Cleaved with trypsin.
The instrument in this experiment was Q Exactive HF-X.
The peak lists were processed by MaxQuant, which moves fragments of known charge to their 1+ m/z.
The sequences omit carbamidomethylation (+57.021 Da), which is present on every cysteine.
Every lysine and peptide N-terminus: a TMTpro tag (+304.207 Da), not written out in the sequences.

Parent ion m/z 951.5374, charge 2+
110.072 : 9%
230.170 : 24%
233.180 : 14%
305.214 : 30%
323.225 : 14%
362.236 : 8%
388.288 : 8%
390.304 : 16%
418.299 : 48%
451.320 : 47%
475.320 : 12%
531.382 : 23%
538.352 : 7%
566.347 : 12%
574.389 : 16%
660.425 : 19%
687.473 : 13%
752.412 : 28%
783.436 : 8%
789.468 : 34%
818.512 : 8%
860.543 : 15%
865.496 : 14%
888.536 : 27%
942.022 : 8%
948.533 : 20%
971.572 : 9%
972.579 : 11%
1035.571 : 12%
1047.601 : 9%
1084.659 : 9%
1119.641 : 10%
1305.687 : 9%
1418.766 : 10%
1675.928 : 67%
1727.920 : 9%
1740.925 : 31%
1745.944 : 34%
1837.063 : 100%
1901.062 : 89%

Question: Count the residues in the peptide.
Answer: Its length is 12 residues.

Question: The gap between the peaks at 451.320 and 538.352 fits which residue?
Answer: A difference of 87.032 is observed; it matches serine (S), residue mass 87.032.

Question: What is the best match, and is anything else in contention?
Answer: GIVLMTAEMNSK [99%]

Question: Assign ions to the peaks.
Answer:
m/z 305.214: whole tag
m/z 362.236: b1
m/z 451.320: y1
m/z 475.320: b2
m/z 538.352: y2
m/z 574.389: b3
m/z 687.473: b4
m/z 783.436: y4
m/z 818.512: b5
m/z 972.579: b7-H2O
m/z 1119.641: b8

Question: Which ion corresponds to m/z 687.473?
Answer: m/z 687.473 represents b4, namely the first 4 residues (GIVL), charge 1+.

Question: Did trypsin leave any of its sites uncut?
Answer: No missed sites.

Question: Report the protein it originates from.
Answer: ATP synthase mitochondrial F1 complex assembly factor 1 (ATPAF1, A0A9F2R4A2), residues 295 to 306.

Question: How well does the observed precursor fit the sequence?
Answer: The theoretical value, m/z 951.5378, yields a relative error of -0.5 ppm.